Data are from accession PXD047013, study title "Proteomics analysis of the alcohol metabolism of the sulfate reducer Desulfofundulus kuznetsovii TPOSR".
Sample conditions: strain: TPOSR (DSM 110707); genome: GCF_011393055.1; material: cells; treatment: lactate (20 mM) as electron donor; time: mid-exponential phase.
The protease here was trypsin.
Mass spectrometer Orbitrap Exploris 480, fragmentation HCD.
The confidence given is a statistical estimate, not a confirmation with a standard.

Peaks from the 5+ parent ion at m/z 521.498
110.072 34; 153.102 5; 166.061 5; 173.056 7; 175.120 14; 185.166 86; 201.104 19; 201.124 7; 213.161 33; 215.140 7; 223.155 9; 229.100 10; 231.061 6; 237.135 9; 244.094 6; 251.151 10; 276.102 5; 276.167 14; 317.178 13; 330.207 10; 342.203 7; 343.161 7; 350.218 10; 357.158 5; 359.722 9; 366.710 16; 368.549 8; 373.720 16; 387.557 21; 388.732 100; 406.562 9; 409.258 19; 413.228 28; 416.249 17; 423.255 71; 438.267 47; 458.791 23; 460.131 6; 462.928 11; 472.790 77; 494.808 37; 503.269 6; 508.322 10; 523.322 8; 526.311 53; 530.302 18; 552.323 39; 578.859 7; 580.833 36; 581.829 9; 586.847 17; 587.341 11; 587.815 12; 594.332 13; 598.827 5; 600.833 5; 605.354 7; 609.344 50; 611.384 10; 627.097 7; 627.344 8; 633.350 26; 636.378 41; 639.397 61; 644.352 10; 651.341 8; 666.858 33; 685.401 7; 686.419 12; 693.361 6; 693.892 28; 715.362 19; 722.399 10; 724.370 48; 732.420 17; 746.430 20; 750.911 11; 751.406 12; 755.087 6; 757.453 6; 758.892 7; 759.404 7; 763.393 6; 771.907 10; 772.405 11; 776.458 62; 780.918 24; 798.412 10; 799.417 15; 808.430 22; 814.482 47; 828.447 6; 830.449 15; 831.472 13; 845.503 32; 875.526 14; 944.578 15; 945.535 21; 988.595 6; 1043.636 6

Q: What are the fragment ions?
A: [(388.73, "y6^2"), (185.17, "a2"), (472.79, "b8^2"), (423.26, "b7^2"), (776.46, "y6"), (639.40, "y5"), (526.31, "y4"), (609.34, "y11^2"), (724.37, "y13^2"), (438.27, "y7^2"), (636.38, "b11^2"), (552.32, "y9^2"), (494.81, "y8^2"), (580.83, "y10^2"), (110.07, "immonium H"), (666.86, "y12^2"), (213.16, "b2"), (845.50, "b7"), (413.23, "y3"), (693.89, "b12^2"), (780.92, "y14^2"), (808.43, "b15^2"), (387.56, "y10^3"), (715.36, "y13-H2O^2"), (799.42, "b15-H2O^2"), (944.58, "b8"), (830.45, "y15^2"), (875.53, "y7"), (175.12, "y1"), (276.17, "y2"), (751.41, "b14^2 iso1"), (750.91, "b14^2"), (772.41, "y14-NH3^2"), (462.93, "b12^3"), (251.15, "internal HL"), (330.21, "y8^3"), (722.40, "b13^2"), (771.91, "y14-H2O^2"), (611.38, "b5"), (350.22, "internal LVH"), (237.14, "internal HV"), (223.16, "internal HL-CO"), (406.56, "y11^3"), (368.55, "y9^3"), (342.20, "b3"), (173.06, "internal DG"), (343.16, "internal GGDL"), (578.86, "b10^2"), (231.06, "internal DD"), (1043.64, "b9"), (600.83, "y11-NH3^2")]

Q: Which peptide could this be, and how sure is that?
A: VLEIRPHVVIDDGGDLVHLLHTR
Est. probability: 99%

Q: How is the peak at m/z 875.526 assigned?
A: m/z 875.526 represents y7, namely the last 7 residues (VHLLHTR), charge 1+.

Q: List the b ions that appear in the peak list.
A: b2, b3, b5, b7, b8, b9, b10, b11, b12, b13, b14 and b15.

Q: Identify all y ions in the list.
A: y1, y2, y3, y4, y5, y6, y7, y8, y9, y10, y11, y12, y13, y14 and y15.

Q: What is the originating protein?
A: Adenosylhomocysteinase (ahcY, A0A1M6EJK1, Desulfofundulus thermosubterraneus), residues 114 to 136.